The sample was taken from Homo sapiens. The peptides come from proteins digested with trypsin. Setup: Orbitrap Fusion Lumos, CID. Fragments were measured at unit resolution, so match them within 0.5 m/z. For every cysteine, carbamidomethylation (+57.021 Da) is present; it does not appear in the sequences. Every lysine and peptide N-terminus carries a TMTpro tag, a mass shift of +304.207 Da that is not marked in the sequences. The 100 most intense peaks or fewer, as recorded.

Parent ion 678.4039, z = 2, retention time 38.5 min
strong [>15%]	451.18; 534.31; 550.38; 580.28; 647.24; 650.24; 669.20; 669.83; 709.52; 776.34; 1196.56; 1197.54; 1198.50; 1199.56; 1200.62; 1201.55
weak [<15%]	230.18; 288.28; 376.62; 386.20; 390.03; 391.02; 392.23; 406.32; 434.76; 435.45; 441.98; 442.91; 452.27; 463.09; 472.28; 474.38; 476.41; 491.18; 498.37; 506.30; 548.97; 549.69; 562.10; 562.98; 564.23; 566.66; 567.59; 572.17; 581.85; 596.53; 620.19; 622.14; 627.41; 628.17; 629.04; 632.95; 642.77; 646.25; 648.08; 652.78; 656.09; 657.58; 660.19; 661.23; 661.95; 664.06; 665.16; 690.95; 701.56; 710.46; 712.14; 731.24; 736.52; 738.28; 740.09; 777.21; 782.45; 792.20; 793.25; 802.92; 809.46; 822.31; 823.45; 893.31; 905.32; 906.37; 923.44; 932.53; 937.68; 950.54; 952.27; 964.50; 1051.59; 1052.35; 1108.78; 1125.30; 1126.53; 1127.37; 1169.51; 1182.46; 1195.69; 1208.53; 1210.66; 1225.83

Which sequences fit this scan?
* SAALEEK (confidence 0.98)

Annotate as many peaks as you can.
b5 at 776.34, y1 at 451.18, b4 at 647.24, y3 at 709.52, p-18^2 at 669.20, y2 at 580.28, b3 at 534.31, b6 at 905.32, y5 at 893.31, y6 at 964.50, y4 at 822.31, b1 at 392.23, a3 at 506.30, b2 at 463.09, b5+i at 777.21, y3+i at 710.46, b4+i at 648.08, y4+i at 823.45, b6+i at 906.37, y1+i at 452.27